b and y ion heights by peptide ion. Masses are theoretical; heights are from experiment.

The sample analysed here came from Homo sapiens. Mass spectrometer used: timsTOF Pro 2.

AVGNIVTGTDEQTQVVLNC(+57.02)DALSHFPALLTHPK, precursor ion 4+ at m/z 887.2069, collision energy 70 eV
(228.134 143) b3
(244.166 999) y2
(342.177 387) b4
(381.224 399) y3
(455.261 428) b5
(482.272 428) y4
(554.330 262) b6
(580.832 571) y10^2
(595.356 345) y5
(624.348 380) y11^2
(655.377 285) b7
(708.440 244) y6
(716.409 428) y13^2
(779.477 202) y7
(813.446 404) b9
(853.938 922) y15^2
(876.530 327) y8
(910.959 208) y16^2
(928.473 399) b10
(967.501 428) y17^2
(1017.035 333) y18^2
(1023.599 274) y9
(1057.516 220) b11
(1066.570 470) y19^2
(1160.657 291) y10
(1185.575 166) b12
(1247.690 214) y11
(1286.622 315) b13
(1360.774 125) y12
(1367.187 65) y24^2
(1496.745 244) y27^2
(1546.838 54) y14
(1706.868 232) y15
(1820.911 143) y16
(1999.975 178) b19

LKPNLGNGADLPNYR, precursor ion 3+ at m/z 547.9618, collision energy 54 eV
(175.119 119) y1
(242.186 69) b2
(275.143 131) y4^2
(338.182 220) y2
(339.239 184) b3
(369.219 119) b7^2
(389.198 101) y6^2
(452.225 425) y3
(453.227 88) y8^2
(453.282 43) b4
(549.278 999) y4
(566.366 76) b5
(623.388 50) b6
(662.362 495) y5
(737.430 68) b7
(777.389 301) y6
(794.452 40) b8
(848.426 111) y7
(865.489 111) b9
(905.448 137) y8
(980.516 98) b10
(1019.490 96) y9
(1076.512 76) y10
(1189.596 38) y11
(1303.639 35) y12

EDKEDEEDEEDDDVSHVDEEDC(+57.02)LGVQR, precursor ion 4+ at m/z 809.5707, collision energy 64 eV
(303.178 599) y2
(459.267 979) y4
(502.214 90) b4
(553.251 919) y9^2
(572.352 999) y5
(617.241 599) b5
(732.382 470) y6
(772.344 470) y13^2
(847.409 969) y7
(875.326 310) b7
(936.905 809) y16^2
(990.353 859) b8
(994.419 190) y17^2
(1119.396 410) b9
(1319.590 310) y11
(1478.493 100) b12